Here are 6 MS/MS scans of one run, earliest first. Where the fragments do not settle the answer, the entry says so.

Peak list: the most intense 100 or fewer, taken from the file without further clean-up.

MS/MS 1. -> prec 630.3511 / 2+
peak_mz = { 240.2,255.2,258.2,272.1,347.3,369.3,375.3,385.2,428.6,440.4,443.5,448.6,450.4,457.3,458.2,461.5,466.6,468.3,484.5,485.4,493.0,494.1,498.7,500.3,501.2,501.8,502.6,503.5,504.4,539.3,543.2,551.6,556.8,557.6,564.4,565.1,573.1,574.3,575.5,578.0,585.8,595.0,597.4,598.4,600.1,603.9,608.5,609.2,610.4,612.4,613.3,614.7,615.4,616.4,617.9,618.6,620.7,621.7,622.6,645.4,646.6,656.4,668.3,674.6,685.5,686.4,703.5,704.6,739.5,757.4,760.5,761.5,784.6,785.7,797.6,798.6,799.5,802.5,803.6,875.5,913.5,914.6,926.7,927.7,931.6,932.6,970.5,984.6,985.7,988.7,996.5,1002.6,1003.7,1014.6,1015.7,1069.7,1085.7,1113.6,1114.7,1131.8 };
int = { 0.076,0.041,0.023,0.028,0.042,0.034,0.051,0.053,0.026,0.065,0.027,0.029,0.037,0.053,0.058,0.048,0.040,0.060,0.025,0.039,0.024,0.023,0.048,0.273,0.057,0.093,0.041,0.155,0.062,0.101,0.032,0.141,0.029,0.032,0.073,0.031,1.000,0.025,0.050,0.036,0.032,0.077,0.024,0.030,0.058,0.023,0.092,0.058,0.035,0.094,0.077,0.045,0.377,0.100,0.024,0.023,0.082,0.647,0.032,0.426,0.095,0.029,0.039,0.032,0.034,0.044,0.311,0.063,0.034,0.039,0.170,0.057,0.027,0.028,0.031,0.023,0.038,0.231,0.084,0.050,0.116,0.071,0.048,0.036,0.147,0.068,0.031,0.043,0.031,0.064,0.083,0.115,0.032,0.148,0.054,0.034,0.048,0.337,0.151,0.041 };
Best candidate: ASVAEVAERTVK (prob. 98%)
Precursor neutral mass: 1258.688 Da
Peaks accounted for:
621.7,precursor-H2O++
615.4,y5-NH3
1113.6,b11
703.5,y6
802.5,y7
503.5,y4
1114.7,b11 13C
1014.6,b10
931.6,y8
551.6,y10++
913.5,b9
1002.6,y9
539.3,b6-H2O
616.4,y5-NH3 13C
501.8,y9++
803.6,y7 13C
996.5,b10-H2O
240.2,b3-H2O
932.6,y8 13C
440.4,b5-H2O
704.6,y6 13C
504.4,y4 13C
458.2,b5
1015.7,b10 13C
686.4,y6-NH3
984.6,y9-H2O
347.3,y3
757.4,b8
485.4,y4-H2O
685.5,y6-H2O
1003.7,y9 13C
784.6,y7-H2O
258.2,b3

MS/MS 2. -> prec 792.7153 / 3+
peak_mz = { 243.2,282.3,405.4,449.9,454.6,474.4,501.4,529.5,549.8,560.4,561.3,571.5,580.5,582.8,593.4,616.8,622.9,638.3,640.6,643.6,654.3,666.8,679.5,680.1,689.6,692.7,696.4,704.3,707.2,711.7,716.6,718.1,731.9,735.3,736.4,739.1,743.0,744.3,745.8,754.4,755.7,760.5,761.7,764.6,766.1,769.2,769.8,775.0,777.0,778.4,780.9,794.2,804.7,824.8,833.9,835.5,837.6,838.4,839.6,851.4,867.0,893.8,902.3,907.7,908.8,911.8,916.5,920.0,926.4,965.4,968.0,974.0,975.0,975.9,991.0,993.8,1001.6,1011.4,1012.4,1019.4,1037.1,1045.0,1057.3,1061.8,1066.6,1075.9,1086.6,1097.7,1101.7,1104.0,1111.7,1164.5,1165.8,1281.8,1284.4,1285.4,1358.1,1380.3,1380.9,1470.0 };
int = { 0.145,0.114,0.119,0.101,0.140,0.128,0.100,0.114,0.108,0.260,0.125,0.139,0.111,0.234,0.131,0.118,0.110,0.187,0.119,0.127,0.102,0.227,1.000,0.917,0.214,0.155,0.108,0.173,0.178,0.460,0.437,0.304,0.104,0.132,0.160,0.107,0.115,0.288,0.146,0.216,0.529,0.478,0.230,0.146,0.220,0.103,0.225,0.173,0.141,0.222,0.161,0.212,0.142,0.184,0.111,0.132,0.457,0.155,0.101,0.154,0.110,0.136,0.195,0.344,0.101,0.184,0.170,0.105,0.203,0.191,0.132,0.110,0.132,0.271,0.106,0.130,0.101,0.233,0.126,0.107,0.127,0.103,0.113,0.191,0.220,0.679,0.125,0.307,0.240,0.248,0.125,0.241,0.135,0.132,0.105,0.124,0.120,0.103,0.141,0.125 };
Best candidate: ILEAFEHEGADAWFAEGAKER (prob. 99%)
Precursor neutral mass: 2375.124 Da
Peaks accounted for:
1075.9,y19++
760.5,y7
837.6,y15++
907.7,y8
1097.7,b10
560.4,y5
1164.5,y10
1101.7,b20++
582.8,y10++
761.7,y7 13C
689.6,y6
902.3,y16++
704.3,y13++
1037.1,b19++
561.3,y5 13C
640.6,y11++
769.2,y14++
908.8,y8 13C

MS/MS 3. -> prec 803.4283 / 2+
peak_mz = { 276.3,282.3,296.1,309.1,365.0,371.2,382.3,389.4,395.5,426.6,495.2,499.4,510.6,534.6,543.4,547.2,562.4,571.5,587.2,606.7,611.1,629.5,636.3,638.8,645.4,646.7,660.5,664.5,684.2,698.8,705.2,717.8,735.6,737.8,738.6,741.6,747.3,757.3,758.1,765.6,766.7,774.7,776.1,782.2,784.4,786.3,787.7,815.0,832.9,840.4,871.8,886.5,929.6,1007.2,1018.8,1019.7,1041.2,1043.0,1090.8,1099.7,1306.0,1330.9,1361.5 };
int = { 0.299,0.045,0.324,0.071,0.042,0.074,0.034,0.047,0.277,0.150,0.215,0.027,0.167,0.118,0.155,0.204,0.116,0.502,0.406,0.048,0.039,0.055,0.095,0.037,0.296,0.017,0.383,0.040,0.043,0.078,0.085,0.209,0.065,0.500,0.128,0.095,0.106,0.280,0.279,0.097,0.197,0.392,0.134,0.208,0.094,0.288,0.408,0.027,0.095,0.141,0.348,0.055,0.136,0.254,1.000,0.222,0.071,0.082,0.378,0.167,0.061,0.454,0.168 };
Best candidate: LMGNTAFNPISALTR (prob. 80%)
Precursor neutral mass: 1604.842 Da
Peaks accounted for:
1018.8,y9
571.5,b6-NH3
1330.9,b13
587.2,y11-H2O++
660.5,y6
871.8,y8
276.3,y2
1019.7,y9 13C
929.6,b9-NH3
747.3,y14++
735.6,b7
389.4,y3
499.4,b5-H2O

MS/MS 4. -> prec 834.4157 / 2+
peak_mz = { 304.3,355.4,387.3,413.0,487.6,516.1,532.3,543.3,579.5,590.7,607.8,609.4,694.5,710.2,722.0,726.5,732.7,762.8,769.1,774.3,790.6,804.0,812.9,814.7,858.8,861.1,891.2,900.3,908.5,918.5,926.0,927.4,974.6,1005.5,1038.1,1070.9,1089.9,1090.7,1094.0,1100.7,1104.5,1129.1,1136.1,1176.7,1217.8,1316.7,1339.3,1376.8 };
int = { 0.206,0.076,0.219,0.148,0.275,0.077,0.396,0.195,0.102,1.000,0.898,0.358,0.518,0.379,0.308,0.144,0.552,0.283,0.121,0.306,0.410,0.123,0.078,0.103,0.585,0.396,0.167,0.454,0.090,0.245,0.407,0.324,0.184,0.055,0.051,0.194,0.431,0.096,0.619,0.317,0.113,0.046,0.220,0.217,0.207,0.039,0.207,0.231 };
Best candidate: SGFSLSDLESIVEER (prob. 98%)
Precursor neutral mass: 1666.817 Da
Peaks accounted for:
732.7,y6
694.5,b7
1089.9,y9
532.3,y4
762.8,y13++
918.5,b9-H2O
1376.8,y12
1176.7,y10
1217.8,b12-H2O
304.3,y2
974.6,y8
579.5,b6
1090.7,y9 13C
908.5,a9
1005.5,b10-H2O

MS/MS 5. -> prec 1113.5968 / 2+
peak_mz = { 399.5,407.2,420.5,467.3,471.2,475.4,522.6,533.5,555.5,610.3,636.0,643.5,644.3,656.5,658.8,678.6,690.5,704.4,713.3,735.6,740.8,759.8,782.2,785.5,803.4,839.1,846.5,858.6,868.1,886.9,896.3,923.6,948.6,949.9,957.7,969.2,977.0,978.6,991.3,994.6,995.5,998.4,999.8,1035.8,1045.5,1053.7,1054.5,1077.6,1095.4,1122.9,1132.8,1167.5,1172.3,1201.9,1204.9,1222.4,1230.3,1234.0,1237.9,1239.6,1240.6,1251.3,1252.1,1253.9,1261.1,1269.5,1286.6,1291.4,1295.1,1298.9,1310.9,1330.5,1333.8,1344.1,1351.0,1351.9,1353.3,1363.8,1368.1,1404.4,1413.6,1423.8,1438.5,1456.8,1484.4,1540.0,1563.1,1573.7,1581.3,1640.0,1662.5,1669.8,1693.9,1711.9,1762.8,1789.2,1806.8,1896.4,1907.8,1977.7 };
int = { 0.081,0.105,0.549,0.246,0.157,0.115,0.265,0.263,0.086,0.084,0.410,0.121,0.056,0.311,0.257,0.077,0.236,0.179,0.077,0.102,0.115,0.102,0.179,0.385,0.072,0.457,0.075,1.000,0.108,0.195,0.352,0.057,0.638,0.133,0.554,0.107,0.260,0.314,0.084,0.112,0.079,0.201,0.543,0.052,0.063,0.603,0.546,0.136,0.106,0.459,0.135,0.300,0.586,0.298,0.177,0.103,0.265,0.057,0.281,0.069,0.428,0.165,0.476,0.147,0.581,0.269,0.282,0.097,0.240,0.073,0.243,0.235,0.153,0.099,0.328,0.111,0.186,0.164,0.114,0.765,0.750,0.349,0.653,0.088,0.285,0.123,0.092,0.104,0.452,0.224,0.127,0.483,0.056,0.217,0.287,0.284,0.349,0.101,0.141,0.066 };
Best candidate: LGTPFATDYFGVVPDLITTAK (prob. 85%)
Precursor neutral mass: 2225.179 Da
Peaks accounted for:
858.6,y8
948.6,b9-H2O
1261.1,y12
957.7,y9
420.5,y4
785.5,b8-H2O
1423.8,y13
1269.5,b12
533.5,y5
1640.0,y15
803.4,b8
1693.9,b16

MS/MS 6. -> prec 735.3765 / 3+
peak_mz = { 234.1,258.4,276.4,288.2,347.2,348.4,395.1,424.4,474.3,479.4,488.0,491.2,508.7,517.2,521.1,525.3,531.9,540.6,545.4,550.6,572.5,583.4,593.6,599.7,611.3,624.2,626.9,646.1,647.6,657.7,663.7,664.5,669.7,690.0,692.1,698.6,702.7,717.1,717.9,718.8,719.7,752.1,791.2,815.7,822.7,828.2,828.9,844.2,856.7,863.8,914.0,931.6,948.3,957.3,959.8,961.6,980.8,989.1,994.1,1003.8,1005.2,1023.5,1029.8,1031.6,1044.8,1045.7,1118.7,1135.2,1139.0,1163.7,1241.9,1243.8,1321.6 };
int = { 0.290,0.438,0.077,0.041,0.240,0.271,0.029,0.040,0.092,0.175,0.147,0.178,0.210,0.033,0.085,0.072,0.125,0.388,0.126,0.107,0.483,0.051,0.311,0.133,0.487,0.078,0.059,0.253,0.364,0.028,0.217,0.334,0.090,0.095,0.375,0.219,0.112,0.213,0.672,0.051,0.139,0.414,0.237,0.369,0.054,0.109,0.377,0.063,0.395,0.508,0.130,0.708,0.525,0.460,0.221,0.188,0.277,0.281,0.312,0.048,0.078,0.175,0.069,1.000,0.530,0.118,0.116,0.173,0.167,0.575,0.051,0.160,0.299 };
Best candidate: AAYDAQAEKLVSM(ox)FIANFAK (prob. 90%)
Precursor neutral mass: 2203.108 Da
Peaks accounted for:
1031.6,y18++
948.3,b9
863.8,b16++
572.5,y10++
957.3,y8
856.7,y15++
994.1,b18++
479.4,y8++ or y4
828.2,b15++
624.2,b12++
1029.8,b19++

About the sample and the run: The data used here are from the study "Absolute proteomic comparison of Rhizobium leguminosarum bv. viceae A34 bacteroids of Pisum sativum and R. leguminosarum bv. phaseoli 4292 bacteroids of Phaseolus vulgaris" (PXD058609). Bacteroid proteomes of near isogenic Rhizobium leguminosarum strains were compared between pea nodules (bv. viciae A34) and common bean nodules (bv. phaseoli 4292). Absolute protein abundance was measured with a Hi3 spike-in standard, using three biological replicates each run three times. Proteolytic enzyme: trypsin. Mass spectrometer LTQ Orbitrap, fragmentation CID. Fragments were measured at unit resolution, so match them within 0.5 m/z.